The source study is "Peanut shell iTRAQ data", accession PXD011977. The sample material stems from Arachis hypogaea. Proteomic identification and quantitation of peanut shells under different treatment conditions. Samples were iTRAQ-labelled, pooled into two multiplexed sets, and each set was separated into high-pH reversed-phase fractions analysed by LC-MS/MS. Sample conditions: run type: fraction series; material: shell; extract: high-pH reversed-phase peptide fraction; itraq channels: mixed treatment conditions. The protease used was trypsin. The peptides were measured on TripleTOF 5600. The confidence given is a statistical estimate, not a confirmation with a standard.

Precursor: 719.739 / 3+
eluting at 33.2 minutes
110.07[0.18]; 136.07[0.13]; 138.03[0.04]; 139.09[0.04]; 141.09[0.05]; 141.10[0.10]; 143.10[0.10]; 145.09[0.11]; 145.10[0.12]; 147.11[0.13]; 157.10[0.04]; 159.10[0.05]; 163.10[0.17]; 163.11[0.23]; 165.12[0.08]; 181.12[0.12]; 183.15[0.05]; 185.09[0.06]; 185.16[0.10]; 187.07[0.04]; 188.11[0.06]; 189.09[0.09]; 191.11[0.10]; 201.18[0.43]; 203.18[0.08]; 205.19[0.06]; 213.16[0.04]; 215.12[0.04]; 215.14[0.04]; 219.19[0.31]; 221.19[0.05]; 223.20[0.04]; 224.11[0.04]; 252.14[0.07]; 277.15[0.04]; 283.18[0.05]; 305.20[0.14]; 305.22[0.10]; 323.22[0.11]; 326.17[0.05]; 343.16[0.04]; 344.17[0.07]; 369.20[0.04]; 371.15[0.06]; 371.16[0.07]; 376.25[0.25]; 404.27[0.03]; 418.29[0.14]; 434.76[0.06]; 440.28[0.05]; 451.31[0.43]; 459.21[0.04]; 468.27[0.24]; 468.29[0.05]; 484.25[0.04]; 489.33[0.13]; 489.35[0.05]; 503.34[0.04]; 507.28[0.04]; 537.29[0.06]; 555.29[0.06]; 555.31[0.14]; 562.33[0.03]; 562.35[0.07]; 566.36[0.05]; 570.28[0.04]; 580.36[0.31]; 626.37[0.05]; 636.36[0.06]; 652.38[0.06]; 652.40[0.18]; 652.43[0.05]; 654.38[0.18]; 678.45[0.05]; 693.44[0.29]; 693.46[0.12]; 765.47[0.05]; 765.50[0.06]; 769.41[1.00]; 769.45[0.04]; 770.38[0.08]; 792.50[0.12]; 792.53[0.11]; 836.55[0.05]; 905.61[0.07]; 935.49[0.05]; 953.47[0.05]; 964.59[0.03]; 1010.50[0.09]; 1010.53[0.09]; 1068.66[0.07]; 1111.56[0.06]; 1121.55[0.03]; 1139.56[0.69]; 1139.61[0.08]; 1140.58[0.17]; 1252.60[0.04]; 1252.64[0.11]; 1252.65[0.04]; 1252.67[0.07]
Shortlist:
1. [iTRAQ8plex]-YSVDPSGEILVLEK[iTRAQ8plex] - 99%
Modifications: an iTRAQ 8-plex tag on the N-terminus and an iTRAQ 8-plex tag on K14
Monoisotopic mass: 2156.2190 Da
Bond coverage: 11 of 13
Precursor neutral mass: 2156.195 Da
Residues the ladder does not order: P5-S6, L10-V11
Explained peaks:
769.41,b4
1139.56,b8
451.31,y1
580.36,y2
693.44,y3
468.27,b1
654.38,b3
555.31,b2
136.07,imm Y
1252.64,b9
1010.50,b7
905.61,y5
562.35,y2-H2O
537.29,b2-H2O
1111.56,a8
636.36,b3-H2O
440.28,a1
953.47,b6
935.49,b6-H2O
626.37,a3
1121.55,b8-H2O